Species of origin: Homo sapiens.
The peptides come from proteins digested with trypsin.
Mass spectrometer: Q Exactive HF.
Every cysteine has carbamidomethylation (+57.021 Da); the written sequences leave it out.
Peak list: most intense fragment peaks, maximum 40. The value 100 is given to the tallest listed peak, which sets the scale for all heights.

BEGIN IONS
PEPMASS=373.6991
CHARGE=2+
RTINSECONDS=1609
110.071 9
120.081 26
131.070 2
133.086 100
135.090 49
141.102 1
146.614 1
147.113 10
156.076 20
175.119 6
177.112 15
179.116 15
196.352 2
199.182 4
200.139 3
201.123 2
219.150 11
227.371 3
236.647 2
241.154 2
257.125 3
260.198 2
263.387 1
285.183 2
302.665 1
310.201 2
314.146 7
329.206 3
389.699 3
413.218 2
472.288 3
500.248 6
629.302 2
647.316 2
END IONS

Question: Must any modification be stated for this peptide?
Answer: None to report.

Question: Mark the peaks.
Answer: {"156.076": "y1 +H", "257.125": "y2 +T", "314.146": "y3 +G", "413.218": "y4 +V", "500.248": "y5 +S", "647.316": "y6 +F", "629.302": "y6-H2O", "219.150": "a2", "110.071": "immonium H", "120.081": "immonium F"}

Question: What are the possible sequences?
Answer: {"VFSVGTH": "probable"}

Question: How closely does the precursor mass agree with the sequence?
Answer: Referenced to the computed m/z of 373.6952, the error is +10.4 ppm.

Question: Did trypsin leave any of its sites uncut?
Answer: No missed cleavages.

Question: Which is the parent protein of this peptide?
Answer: DnaJ homolog subfamily C member 13 (DNAJC13, O75165), residues 27 to 33.